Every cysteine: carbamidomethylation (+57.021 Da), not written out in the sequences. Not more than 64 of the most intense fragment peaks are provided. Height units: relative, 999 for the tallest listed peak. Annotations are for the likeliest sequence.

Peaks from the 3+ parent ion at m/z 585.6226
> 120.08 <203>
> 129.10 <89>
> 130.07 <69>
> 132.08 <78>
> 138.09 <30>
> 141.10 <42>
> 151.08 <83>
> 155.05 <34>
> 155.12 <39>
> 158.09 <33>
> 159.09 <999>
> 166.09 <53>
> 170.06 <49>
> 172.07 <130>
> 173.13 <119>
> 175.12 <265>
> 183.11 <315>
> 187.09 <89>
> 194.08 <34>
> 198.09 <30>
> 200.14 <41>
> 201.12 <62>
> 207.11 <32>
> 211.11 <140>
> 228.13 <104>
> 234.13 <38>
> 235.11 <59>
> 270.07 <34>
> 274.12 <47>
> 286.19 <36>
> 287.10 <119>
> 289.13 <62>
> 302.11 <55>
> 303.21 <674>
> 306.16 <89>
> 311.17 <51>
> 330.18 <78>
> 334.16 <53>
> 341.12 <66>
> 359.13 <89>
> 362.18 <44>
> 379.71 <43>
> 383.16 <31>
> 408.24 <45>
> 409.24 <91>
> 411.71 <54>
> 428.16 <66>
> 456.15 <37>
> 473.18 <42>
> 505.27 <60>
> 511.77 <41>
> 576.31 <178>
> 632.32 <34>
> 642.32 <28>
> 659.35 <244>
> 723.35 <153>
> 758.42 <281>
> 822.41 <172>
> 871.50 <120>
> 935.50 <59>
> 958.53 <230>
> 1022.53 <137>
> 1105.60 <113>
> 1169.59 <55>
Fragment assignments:
120.08 Imm-F
158.09 y1-17
159.09 Imm-W
172.07 internal NG
173.13 internal SI-28
175.12 y1
183.11 internal SI-18
200.14 a2
201.12 internal SI
207.11 internal FS-28
211.11 b2-17
228.13 b2
235.11 internal FS
274.12 internal DW-28
286.19 y2-17
287.10 internal NGD
302.11 internal DW
303.21 y2
306.16 internal WF-28
334.16 internal WF
359.13 internal GDW
362.18 y6^2
379.71 y7-64^2
383.16 b4-17
411.71 y7^2
473.18 internal NGDW
505.27 y4
511.77 y9^2
576.31 y5
659.35 y6-64
723.35 y6
758.42 y7-64
822.41 y7
871.50 y8-64
935.50 y8
958.53 y9-64
1022.53 y9
1105.60 y10-64
1169.59 y10
Peptide candidates:
1. LNGDWFSIVM[+15.9949]ASDKR	high, 99%
Modifications: oxidation on M10; Formula: C77H119N21O24S; Precursor error: +0.1 ppm; Backbone bonds with an ion: 10 of 14; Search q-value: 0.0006; Observed mass: 1753.846 Da

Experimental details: Source organism: Rattus norvegicus. Sample details: method: nanoLC-MS/MS, data-dependent acquisition, label-free. The protein sample was treated with trypsin for digestion.